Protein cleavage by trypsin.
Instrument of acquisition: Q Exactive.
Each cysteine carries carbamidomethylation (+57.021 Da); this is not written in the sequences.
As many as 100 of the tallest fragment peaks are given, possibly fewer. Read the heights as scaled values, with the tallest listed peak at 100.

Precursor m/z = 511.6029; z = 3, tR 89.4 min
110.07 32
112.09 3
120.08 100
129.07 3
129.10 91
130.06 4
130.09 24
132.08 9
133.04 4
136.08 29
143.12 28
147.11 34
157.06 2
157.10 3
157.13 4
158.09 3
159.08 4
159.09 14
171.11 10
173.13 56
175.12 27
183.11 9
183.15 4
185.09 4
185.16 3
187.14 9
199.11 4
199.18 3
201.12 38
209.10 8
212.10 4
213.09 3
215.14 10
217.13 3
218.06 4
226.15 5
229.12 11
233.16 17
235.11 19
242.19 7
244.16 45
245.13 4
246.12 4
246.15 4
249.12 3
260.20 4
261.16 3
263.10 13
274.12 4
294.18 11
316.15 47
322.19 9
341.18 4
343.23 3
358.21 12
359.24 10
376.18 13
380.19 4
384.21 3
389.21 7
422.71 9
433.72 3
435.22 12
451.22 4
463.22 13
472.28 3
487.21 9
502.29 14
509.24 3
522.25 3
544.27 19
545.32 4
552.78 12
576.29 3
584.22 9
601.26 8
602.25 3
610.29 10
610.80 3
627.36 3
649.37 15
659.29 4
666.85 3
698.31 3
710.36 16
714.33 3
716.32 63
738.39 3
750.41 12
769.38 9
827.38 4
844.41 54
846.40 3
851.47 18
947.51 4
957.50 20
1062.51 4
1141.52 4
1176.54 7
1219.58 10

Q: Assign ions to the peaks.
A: 147.11 y1 | 244.16 y2 | 358.21 y3 | 544.27 y5 | 659.29 y6 | 716.32 y7 | 844.41 y8 | 422.71 y8²⁺ | 957.50 y9 | 552.78 y10²⁺ | 1219.58 y11 | 610.29 y11²⁺ | 710.36 y13²⁺ | 201.12 b2 | 129.10 y1-H2O | 130.09 y1-NH3 | 226.15 y2-H2O | 341.18 y3-NH3 | 698.31 y7-H2O | 827.38 y8-NH3 | 183.11 b2-H2O | 173.13 a2 | 212.10 internal-NP | 229.12 internal-LD | 233.16 internal-FI-CO | 235.11 internal-DF-CO | 242.19 internal-IK | 261.16 internal-FI | 263.10 internal-DF | 316.15 internal-SLD | 376.18 internal-LDF | 463.22 internal-SLDF | 120.08 imm. F

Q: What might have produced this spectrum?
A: ISLDFIKGDADNPK
Estimated probability: 99%

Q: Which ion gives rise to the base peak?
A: Identity of m/z 120.08: imm. F - the immonium ion of phenylalanine.

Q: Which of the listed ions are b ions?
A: b2.

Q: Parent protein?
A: Malectin-B,Malectin-A,Malectin (MEDL_4312, A0A8S3Q367), residues 188 to 201.

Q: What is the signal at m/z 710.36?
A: mz=710.36; ion=y13²⁺; description=the last 13 residues (SLDFIKGDADNPK), charge 2+